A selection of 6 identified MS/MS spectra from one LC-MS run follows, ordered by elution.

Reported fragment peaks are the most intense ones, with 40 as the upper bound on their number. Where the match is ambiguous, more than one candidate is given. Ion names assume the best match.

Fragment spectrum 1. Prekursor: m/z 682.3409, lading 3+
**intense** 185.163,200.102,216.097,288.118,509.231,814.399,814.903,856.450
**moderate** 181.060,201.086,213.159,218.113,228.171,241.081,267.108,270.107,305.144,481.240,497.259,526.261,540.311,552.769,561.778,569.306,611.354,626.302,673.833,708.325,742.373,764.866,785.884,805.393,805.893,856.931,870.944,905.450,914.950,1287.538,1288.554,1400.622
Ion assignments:
* 814.90 = b15^2+i
* 814.40 = b15^2
* 288.12 = y3-17
* 200.10 = y2-18
* 185.16 = a2
* 201.09 = y2-17
* 805.89 = b15-17^2
* 870.94 = b16^2
* 305.14 = y3
* 218.11 = y2
* 213.16 = b2
* 742.37 = b13^2
* 805.39 = b15-18^2
* 526.26 = PNGEK internal
* 905.45 = b17-18^2
* 785.88 = b14^2
Proposed peptide: IVKPNGEKPDEFESGISQA
Est. probability: 0.90
Next best: nothing close
Neutral mass: 2044.001 Da | Residues the ladder does not order: I1-V2, K3-E13, Q18-A19

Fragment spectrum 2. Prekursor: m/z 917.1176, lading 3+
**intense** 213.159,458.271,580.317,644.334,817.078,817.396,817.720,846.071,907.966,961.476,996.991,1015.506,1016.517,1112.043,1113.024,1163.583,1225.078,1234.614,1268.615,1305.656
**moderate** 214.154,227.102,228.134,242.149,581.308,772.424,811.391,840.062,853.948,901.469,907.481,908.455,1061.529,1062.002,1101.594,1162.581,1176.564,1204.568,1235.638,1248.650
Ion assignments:
* 1112.04 = y20^2
* 996.99 = y18^2
* 644.33 = y6
* 213.16 = b2
* 1268.62 = y23^2
* 961.48 = y17^2
* 1225.08 = y22^2
* 846.07 = y23^3
* 1061.53 = y19^2
* 1101.59 = y10
* 1176.56 = y21^2
* 772.42 = y7
* 901.47 = y8
* 1248.65 = y11
Proposed peptide: LVSPETEASEESLQFSLEKPATAER isolated at M+1
Est. probability: 0.99
Next best: nothing close
Neutral mass: 2748.331 Da (M+1 peak) | Residues the ladder does not order: L1-V2, S9-Q14, S16-L17, P20-R25

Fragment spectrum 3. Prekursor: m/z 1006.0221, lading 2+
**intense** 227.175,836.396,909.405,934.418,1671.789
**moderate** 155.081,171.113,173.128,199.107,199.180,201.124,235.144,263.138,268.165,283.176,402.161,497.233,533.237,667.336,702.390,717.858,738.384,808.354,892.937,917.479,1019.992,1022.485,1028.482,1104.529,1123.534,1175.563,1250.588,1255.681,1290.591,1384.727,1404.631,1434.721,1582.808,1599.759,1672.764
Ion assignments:
* 836.40 = y16^2
* 934.42 = y8
* 1671.79 = y16
* 227.18 = b2
* 1404.63 = y13
* 1175.56 = y11
* 497.23 = PGIND internal
* 1104.53 = y10
* 199.18 = a2
* 892.94 = y17^2
* 201.12 = VT internal
* 1290.59 = y12
* 268.17 = IPG internal
* 155.08 = PG internal
* 173.13 = VT-28 internal
* 171.11 = GI internal
Proposed peptide: ILIPGINDAVAPVTEEECK
Est. probability: 0.90
Next best: nothing close
Protein match: Cytosolic non-specific dipeptidase (Cndp2, G3I692) | Neutral mass: 2010.030 Da | Residues the ladder does not order: P4-I6, V10-A11, P12-K19

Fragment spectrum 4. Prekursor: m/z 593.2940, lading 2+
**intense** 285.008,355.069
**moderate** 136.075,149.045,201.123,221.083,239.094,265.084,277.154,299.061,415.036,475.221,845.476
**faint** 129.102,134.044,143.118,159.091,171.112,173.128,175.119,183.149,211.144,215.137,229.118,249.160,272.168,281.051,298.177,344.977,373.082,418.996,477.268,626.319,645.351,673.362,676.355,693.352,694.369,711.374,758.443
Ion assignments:
* 265.08 = y2
* 136.08 = Y immonium
* 277.15 = b2
* 475.22 = y4
* 249.16 = a2
* 134.04 = y1
* 711.37 = b6
* 477.27 = b4
Proposed peptide: YLVTFSPLMD
Est. probability: 0.85
Next best: nothing close
Protein match: Eukaryotic translation initiation factor 3 subunit B (Eif3b, A0A3L7HQ14) | Neutral mass: 1184.573 Da | Residues the ladder does not order: Y1-L2, V3-T4, F5-S6, P7-L8

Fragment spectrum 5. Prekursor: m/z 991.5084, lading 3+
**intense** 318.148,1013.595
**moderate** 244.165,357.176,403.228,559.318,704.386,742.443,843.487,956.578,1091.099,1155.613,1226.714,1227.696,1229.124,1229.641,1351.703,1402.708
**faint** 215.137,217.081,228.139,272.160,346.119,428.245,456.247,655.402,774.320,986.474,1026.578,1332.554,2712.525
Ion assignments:
* 1013.60 = y10
* 1226.71 = y12
* 244.17 = y2
* 1155.61 = y21^2
* 843.49 = y8
* 1229.12 = y22^2
* 1091.10 = y20^2
* 956.58 = y9
* 742.44 = y7
* 1332.55 = b11
* 1026.58 = y19^2
* 774.32 = b7-18
* 655.40 = y6
* 272.16 = b3
Proposed peptide: GLTDEFEELEFLSTINVGLTSIANLPK with a sodium ion in place of a proton (+21.982 Da); the site is not settled
Est. probability: 0.90
Next best: nothing close
Neutral mass: 2971.503 Da

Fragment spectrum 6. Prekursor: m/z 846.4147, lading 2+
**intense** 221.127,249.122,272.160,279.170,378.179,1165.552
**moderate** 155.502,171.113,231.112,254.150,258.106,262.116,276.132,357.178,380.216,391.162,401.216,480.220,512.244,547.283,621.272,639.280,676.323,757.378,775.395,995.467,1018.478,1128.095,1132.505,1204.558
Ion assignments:
* 279.17 = y2
* 221.13 = TF-28 internal
* 249.12 = TF internal
* 1165.55 = b10
* 272.16 = b3
* 380.22 = y3
* 1018.48 = b9
* 401.22 = b4-18
* 775.40 = b7
* 231.11 = TF-18 internal
* 391.16 = ENF internal
* 254.15 = b3-18
* 757.38 = b7-18
* 357.18 = QEV internal
* 547.28 = b5
* 171.11 = b2
* 276.13 = FQ internal
* 258.11 = QE internal
* 262.12 = NF internal
* 676.32 = b6
Proposed peptide: GLTFQEVENFFTFL
Est. probability: 0.99
Next best: nothing close
Protein match: Calcium uptake protein 1, mitochondrial (Micu1, A0A8C2QGM6) | Neutral mass: 1690.815 Da | Residues the ladder does not order: G1-L2, F4-Q5, E8-N9, F13-L14

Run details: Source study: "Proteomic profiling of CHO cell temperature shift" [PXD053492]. Sample species: Cricetulus griseus. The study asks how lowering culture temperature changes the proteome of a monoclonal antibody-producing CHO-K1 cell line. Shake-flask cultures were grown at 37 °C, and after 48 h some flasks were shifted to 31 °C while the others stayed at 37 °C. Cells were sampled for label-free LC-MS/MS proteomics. Cells were lysed in RIPA buffer with sonication, then digested with trypsin by semi-automated SP3. Peptides were separated by nano C18 reversed-phase LC with a 150 min gradient and analysed by Orbitrap DDA (top 20 HCD) in positive mode. Sample details: strain: CHO-K1 (monoclonal antibody producing); material: cells; medium: SFM-II; treatment: temperature shift to 31 °C. Proteins were subjected to digestion with trypsin. MS/MS on Orbitrap Eclipse, fragmentation by HCD.